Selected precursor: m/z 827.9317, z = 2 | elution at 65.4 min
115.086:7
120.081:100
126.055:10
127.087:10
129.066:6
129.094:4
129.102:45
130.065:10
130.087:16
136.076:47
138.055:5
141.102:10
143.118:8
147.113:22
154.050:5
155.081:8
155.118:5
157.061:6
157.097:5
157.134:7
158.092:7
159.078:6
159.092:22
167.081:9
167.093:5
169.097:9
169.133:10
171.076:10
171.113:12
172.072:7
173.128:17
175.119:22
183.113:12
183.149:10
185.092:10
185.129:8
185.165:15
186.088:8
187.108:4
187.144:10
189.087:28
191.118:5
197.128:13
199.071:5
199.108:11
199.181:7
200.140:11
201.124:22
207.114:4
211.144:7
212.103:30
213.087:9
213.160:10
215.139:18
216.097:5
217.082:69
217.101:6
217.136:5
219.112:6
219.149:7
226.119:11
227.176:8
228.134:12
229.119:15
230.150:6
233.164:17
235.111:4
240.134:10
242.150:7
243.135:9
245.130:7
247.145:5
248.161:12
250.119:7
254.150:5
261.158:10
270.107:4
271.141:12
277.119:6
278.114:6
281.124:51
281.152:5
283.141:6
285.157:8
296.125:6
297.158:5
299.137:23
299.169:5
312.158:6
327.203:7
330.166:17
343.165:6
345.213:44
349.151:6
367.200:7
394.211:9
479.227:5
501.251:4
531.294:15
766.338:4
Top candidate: SELFANYVSIWPTK (confidence 90%)
Mods: none
Molecular formula: C79H115N17O22
Precursor mass error: +5.2 ppm
Intensity explained: 38%
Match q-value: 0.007
Explained peaks: 120.081 (imm. F); 129.102 (y1-H2O); 130.087 (y1-NH3); 136.076 (imm. Y); 147.113 (y1); 159.092 (imm. W); 189.087 (a2); 199.071 (b2-H2O); 217.082 (b2); 230.150 (y2-H2O); 248.161 (y2); 312.158 (b3-H2O); 327.203 (y3-H2O); 330.166 (b3); 345.213 (y3); 349.151 (internal-ANY); 531.294 (y4)

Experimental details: The protein sample was treated with trypsin for digestion. Fragmentation type: HCD.